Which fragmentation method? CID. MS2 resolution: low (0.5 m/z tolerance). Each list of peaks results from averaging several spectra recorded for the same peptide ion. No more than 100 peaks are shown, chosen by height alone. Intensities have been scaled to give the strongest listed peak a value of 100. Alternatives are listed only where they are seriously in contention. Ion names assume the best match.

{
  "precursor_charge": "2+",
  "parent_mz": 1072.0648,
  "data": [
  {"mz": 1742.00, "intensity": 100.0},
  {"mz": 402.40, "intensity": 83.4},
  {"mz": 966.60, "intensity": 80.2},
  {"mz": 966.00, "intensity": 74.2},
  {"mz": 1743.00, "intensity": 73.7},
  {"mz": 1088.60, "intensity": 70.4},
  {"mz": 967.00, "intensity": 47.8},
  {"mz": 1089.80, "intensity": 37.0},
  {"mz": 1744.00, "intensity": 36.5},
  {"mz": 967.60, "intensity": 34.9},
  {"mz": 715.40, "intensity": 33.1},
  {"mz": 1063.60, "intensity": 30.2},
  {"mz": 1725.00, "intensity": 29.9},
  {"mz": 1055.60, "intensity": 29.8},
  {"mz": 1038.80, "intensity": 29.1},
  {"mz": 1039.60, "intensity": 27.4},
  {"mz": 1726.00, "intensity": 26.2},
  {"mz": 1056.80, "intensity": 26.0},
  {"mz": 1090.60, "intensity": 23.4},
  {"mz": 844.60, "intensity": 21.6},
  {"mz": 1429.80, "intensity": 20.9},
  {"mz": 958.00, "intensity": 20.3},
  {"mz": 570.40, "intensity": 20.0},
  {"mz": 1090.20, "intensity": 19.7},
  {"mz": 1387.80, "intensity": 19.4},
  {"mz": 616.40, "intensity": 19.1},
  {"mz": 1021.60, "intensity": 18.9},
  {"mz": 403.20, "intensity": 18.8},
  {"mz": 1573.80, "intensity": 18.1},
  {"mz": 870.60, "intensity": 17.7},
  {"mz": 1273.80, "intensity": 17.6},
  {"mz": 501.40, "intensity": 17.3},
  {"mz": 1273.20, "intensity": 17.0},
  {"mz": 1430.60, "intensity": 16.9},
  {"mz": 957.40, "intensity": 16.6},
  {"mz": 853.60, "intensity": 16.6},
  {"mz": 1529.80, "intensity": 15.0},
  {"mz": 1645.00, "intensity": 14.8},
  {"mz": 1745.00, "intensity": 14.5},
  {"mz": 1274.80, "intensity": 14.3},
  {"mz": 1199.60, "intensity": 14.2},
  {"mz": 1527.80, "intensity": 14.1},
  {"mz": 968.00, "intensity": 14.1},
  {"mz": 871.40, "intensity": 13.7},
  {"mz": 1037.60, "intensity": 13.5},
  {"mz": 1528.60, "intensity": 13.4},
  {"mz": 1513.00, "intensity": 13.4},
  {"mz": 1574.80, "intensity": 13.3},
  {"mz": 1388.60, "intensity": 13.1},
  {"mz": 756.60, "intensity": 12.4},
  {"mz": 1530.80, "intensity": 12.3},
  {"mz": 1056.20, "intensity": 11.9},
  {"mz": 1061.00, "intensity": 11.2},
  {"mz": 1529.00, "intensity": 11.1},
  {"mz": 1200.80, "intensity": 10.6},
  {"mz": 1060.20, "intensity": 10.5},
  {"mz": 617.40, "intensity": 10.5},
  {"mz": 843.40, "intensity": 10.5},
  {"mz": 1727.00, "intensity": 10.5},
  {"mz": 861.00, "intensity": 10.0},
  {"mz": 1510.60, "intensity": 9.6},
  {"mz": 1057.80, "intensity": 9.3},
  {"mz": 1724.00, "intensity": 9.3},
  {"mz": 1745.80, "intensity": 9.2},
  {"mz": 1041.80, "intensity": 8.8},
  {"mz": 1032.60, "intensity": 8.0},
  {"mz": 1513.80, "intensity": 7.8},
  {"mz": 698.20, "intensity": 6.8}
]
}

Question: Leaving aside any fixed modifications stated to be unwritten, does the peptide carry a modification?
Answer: No modifications to list.

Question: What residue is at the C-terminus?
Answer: Lysine, K.

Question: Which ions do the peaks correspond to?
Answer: 402.40 -> y(4); 403.20 -> y(4) isotope; 501.40 -> y(5); 570.40 -> b(5); 616.40 -> y(6); 715.40 -> y(7); 756.60 -> b(6); 844.60 -> y(8); 853.60 -> b(7)-NH3; 861.00 -> y(15)^2; 870.60 -> b(7); 966.00 -> y(17)^2; 1037.60 -> b(9)-H2O; 1055.60 -> b(9); 1088.60 -> y(10); 1273.80 -> y(12); 1274.80 -> y(12) isotope; 1387.80 -> y(13); 1527.80 -> b(13); 1573.80 -> y(14); 1574.80 -> y(14) isotope; 1724.00 -> b(15)-H2O; 1725.00 -> b(15)-NH3; 1726.00 -> b(15)-NH3 isotope; 1742.00 -> b(15); 1743.00 -> b(15) isotope

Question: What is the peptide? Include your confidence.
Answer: VLPLFWNGQPFEVDVPGTK
ID confidence: very strong, 99%